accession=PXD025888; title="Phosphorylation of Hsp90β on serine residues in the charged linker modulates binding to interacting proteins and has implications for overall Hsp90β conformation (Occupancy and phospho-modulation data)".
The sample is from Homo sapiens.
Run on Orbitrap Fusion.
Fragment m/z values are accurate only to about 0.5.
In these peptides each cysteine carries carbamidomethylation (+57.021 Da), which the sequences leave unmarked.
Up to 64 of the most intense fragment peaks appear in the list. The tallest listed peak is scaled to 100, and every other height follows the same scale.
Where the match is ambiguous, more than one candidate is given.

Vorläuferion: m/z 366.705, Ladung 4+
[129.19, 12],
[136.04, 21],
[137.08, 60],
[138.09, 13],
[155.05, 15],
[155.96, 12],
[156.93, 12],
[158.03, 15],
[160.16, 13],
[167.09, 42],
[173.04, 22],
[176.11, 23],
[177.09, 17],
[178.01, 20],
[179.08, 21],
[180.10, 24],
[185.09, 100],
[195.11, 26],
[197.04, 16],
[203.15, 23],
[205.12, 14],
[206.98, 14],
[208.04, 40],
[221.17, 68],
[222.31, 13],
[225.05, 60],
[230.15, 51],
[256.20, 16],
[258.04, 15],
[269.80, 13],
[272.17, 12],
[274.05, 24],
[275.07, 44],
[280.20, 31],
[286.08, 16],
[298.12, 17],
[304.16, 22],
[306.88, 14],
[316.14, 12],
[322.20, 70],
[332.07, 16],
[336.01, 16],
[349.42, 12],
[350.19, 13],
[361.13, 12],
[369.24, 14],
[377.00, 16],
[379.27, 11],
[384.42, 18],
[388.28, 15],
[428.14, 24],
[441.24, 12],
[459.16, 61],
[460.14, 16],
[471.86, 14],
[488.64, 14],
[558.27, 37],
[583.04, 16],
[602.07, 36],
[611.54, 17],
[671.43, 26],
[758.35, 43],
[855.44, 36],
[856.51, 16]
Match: TFSHK(+8)PSLVHHR(+10) 99%
Modifications: a heavy SILAC label on K5 and a heavy SILAC label on R12
Explained intensity: 37%
Bonds covered: 7 of 11
Taxon: Homo sapiens
Observed mass: 1462.791 Da
Stretches of unproven order: T1-K5
Ions assigned: 185.09: y1, 322.20: y2, 221.17: a2, 459.16: y3, 758.35: y6, 167.09: y1-H2O, 558.27: y4, 855.44: y7, 671.43: y5, 428.14: y7++, 304.16: y2-H2O, 856.51: y7 isotope, 460.14: y3 isotope, 388.28: b7-H2O++, 441.24: y3-H2O